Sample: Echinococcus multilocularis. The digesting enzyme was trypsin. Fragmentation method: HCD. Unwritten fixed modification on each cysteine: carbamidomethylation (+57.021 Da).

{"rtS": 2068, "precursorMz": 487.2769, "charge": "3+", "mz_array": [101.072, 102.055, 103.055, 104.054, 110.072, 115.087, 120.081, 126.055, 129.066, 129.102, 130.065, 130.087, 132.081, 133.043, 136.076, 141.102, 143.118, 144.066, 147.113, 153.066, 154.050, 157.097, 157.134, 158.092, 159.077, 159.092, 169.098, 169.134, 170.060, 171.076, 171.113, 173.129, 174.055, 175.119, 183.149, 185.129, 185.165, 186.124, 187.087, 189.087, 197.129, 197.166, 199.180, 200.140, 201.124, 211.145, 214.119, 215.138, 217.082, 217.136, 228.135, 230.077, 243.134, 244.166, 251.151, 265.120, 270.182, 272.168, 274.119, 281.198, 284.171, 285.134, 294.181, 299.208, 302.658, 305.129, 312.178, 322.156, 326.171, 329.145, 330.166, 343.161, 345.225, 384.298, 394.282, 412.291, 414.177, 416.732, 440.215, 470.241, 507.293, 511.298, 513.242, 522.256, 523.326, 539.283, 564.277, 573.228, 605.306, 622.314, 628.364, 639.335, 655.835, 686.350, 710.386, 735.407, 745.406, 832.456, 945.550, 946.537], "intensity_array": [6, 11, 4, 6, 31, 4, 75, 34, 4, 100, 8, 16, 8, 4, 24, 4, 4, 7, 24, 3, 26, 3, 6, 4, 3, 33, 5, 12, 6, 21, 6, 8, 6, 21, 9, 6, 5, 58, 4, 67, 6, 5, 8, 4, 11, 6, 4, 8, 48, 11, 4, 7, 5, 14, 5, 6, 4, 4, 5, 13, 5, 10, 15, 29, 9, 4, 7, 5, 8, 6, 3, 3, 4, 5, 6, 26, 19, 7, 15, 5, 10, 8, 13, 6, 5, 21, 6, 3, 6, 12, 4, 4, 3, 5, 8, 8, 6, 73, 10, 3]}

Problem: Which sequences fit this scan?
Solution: SEIGKIPLDNVFK
Posterior probability: 0.99
Also possible: none close

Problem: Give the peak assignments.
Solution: y1 = 147.113, y2 = 294.181, y3^2 = 197.129, y4 = 507.293, y5 = 622.314, y6 = 735.407, y7 = 832.456, y7^2 = 416.732, b2 = 217.082, b3 = 330.166, b6 = 628.364, y1-H2O = 129.102, y1-NH3 = 130.087, y5-H2O^2 = 302.658, a2 = 189.087, int. IGK = 299.208, int. PLD = 326.171, int. DNV = 329.145, int. LDN = 343.161, int. IGKI = 412.291, int. PLDN = 440.215, int. PLDNV = 539.283, int. PLDNVF = 686.350, E immonium = 102.055, F immonium = 120.081

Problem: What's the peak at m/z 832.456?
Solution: m/z 832.456 = y7; the last 7 residues (PLDNVFK), charge 1+.

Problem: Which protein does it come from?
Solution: Stomatin protein 2 (EmuJ_000951400, A0A068YHZ2), residues 129 to 141.

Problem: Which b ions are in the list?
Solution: b2, b3 and b6.

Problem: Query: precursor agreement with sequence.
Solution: Theory gives m/z 487.2767; the error is then +0.4 ppm.